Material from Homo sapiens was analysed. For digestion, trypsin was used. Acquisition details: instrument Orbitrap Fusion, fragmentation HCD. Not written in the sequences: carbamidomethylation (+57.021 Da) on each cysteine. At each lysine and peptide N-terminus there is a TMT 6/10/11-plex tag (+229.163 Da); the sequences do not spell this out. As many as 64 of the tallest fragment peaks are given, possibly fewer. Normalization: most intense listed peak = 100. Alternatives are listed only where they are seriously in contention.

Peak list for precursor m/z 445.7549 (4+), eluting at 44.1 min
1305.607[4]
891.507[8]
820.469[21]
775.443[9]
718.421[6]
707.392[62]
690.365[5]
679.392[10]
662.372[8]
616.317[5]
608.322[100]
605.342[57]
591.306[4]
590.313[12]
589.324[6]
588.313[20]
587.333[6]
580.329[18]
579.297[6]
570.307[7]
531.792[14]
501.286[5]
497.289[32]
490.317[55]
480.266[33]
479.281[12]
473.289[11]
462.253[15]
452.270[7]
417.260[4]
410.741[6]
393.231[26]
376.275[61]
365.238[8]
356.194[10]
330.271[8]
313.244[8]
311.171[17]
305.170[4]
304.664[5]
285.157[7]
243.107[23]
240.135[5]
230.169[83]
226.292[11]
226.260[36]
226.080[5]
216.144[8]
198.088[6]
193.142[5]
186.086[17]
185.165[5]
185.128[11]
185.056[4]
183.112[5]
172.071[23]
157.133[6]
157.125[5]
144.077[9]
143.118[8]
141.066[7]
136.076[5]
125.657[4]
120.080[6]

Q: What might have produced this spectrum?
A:
1) YSQVLANGLDNK | 0.99

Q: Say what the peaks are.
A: Imm-Y = 136.076, int(NG-CO) = 144.077, int(LA-CO) = 157.133, int(NG) = 172.071, int(LA) = 185.128, int(AN) = 186.086, whole tag = 230.169, int(ANG) = 243.107, int(LANG) = 356.194, a1 = 365.238, y1 = 376.275, b1 = 393.231, a2 = 452.270, b2-H2O = 462.253, y2-NH3 = 473.289, b2 = 480.266, y2 = 490.317, a3 = 580.329, y3-H2O = 587.333, y3-NH3 = 588.313, b3-H2O = 590.313, b3-NH3 = 591.306, y3 = 605.342, b3 = 608.322, a4 = 679.392, b4-NH3 = 690.365, b4 = 707.392, y4 = 718.421, y5 = 775.443, b5 = 820.469, b6 = 891.507

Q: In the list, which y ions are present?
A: y1, y2, y3, y4 and y5.